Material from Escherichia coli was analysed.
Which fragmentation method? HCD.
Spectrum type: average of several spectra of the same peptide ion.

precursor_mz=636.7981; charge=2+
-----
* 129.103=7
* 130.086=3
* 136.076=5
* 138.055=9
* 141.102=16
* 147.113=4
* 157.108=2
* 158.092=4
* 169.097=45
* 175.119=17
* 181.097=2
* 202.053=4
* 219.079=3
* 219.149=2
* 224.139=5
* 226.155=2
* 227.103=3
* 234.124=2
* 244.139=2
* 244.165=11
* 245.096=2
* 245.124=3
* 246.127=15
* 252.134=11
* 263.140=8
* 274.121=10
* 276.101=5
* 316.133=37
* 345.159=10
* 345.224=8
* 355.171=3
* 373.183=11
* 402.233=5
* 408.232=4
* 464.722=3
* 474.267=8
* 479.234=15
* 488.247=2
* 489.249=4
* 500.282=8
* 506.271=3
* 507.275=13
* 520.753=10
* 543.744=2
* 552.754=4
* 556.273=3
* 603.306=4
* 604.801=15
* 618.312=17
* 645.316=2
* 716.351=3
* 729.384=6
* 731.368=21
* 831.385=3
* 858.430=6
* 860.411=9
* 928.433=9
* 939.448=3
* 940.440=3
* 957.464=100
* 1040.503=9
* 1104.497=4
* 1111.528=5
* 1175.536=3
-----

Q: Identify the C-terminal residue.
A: R, arginine.

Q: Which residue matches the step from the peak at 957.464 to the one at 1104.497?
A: The interval measures 147.033 and matches methionine (M) with oxidation, residue mass 147.035.

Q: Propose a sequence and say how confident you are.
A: PAM(+15.99)PEGAEEGIR [0.99]

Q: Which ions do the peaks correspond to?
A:
- a2, 141.102
- y1-H2O, 157.108
- y1-NH3, 158.092
- b2, 169.097
- y1, 175.119
- int. AM(+15.99), 219.079
- int. PE, 227.103
- int. M(+15.99)P, 245.096
- b3-CH4SO, 252.134
- b3, 316.133
- y3, 345.224
- y4, 474.267
- y9++, 479.234
- y10-CH4SO++, 520.753
- y10-H2O++, 543.744
- y10++, 552.754
- y5, 603.306
- precursor-CH4SO++, 604.801
- y7, 731.368
- y8, 860.411
- y9-H2O, 939.448
- y9-NH3, 940.440
- y9, 957.464
- y10-CH4SO, 1040.503
- y10, 1104.497
- y11-CH4SO, 1111.528
- y11, 1175.536

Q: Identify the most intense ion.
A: The peak at m/z 957.464 is the ion y9, which here means the last 9 residues (PEGAEEGIR), charge 1+.

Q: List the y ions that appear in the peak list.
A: y1, y3, y4, y5, y7, y8, y9, y10 and y11.

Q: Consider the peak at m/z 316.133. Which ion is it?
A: The ion observed at m/z 316.133 is b3. It represents the first 3 residues (PAM), charge 1+.